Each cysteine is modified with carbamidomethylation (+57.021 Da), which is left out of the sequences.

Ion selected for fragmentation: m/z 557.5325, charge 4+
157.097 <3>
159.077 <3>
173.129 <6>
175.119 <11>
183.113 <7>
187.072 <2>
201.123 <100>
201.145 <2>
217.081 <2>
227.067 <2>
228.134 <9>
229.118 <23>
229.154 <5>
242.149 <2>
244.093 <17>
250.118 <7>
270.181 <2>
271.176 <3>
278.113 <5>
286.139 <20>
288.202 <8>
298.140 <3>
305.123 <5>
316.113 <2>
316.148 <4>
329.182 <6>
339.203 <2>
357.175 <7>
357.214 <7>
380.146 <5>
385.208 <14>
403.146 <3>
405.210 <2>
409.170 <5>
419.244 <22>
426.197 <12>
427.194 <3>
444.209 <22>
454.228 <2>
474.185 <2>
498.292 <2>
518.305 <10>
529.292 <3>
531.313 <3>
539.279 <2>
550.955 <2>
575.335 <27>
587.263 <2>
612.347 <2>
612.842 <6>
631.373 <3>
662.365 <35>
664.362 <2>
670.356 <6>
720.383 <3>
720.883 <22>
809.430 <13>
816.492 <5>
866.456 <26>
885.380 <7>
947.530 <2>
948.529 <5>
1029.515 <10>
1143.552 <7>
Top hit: DIGVISAEDALNYGFSGVMLR
How sure: secure
Lower-ranked matches: -
Formula: C98H155N25O32S
Monoisotopic mass: 2226.0991 Da
Bonds covered: 14 of 20
Protein: Complex I-49kD (PSYICH_LOCUS192, A0A9P0CHT5)
Residues whose order the peaks leave open: D1-I2, S6-L11
Fragment annotation: 175.119 y1 +R | 288.202 y2 +L | 419.244 y3 +M | 518.305 y4 +V | 575.335 y5 +G | 662.365 y6 +S | 809.430 y7 +F | 866.456 y8 +G | 1029.515 y9 +Y | 1143.552 y10 +N | 229.118 b2 +DI | 286.139 b3 +G | 385.208 b4 +V | 498.292 b5 +I | 271.176 y2-NH3 | 201.123 a2 | 357.214 a4 | 157.097 GV internal | 159.077 SA internal | 187.072 DA internal | 228.134 LN internal | 250.118 NY-CO internal | 270.181 IGV internal | 278.113 NY internal | 316.113 AED internal | 403.146 SAED internal

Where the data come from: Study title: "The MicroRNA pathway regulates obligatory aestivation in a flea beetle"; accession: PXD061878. Organism: Psylliodes chrysocephalus. Recorded for this sample: material: whole body, adult females (pool of 4). The protease here was trypsin. Fragmentation by HCD; spectra measured on Q Exactive.